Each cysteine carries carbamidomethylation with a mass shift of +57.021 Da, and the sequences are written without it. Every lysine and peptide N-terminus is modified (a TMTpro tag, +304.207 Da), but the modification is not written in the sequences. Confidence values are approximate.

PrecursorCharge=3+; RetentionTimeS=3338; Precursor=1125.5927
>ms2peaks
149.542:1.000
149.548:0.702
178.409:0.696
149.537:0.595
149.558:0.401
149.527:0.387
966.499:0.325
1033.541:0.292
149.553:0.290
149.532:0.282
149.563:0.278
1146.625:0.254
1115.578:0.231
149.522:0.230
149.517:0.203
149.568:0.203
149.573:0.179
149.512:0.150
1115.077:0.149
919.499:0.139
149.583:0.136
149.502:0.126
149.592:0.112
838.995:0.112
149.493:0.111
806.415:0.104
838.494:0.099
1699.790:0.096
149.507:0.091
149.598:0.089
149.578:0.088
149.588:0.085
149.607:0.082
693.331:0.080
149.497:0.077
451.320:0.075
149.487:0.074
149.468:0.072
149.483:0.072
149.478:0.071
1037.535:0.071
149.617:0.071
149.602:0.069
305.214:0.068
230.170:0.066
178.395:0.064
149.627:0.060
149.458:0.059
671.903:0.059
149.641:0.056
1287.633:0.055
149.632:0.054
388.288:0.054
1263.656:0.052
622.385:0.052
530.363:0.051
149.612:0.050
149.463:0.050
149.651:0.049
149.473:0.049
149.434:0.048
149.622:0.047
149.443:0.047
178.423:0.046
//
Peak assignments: y(1) 451.32 | y(3) 622.39 | y(6) 966.50 | y(7) 1037.54 | y(9) 1287.63 | y(13) 1699.79 | y(15)^2+ 1115.08 | b(4) 693.33 | b(5) 806.42 | b(6) 919.50 | b(7) 1033.54 | b(8) 1146.63 | b(10)^2+ 838.49 | whole tag 305.21 | b(10)^2+ isotope 839.00 | y(15)^2+ isotope 1115.58
Best match: GGNCLLNIPKPDEAYSAPSCGNK
Confidence: confident, 99%
Calculated monoisotopic mass: 3373.7580 Da | Precursor error: -0.5 ppm | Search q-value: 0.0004 | From protein: Disintegrin and metalloproteinase domain-containing protein 9 (ADAM9, Q13443) | Position in protein: 398-420 | Taxon: Homo sapiens

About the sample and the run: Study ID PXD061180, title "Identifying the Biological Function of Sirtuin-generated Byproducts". organism=Homo sapiens. The sample: strain: HCT116; material: cell lysate; extract: soluble fraction after 48-58 °C heat gradient; multiplexed treatments: water control, O-acetyl-ADP-ribose, ADP-ribose, nicotinamide, NAD, AMP (1 mM each). The sample was digested using trypsin. Mass spectrometer: Orbitrap Fusion Lumos. Fragmentation method: HCD.